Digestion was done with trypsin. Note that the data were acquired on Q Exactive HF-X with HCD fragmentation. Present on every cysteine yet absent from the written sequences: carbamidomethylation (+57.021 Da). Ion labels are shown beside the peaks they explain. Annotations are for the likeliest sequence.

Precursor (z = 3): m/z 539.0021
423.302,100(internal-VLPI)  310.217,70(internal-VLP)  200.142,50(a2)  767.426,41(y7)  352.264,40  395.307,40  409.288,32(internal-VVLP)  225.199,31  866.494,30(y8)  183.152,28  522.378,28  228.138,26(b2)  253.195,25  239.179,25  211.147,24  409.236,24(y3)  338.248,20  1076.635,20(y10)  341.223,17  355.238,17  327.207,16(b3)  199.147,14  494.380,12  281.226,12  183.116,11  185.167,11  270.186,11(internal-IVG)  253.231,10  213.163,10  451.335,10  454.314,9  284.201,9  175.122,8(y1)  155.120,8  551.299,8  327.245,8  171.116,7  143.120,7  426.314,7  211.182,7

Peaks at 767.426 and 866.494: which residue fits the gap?
Observed 99.068, residue mass 99.068, matched to valine (V).

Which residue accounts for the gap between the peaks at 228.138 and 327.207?
The spacing of 99.069 matches valine (V), whose residue mass is 99.068.

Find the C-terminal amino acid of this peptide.
R, arginine.

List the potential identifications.
NLVVLPIVGSTIPHR
Confidence: 0.99

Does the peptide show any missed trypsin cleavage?
No site was missed.

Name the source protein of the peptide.
Small ribosomal subunit protein uS5 (rpsE, A0A1D2L5F4, Brochothrix thermosphacta), residues 71 to 85.

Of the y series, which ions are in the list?
y1, y3, y7, y8 and y10.

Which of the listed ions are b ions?
b2 and b3.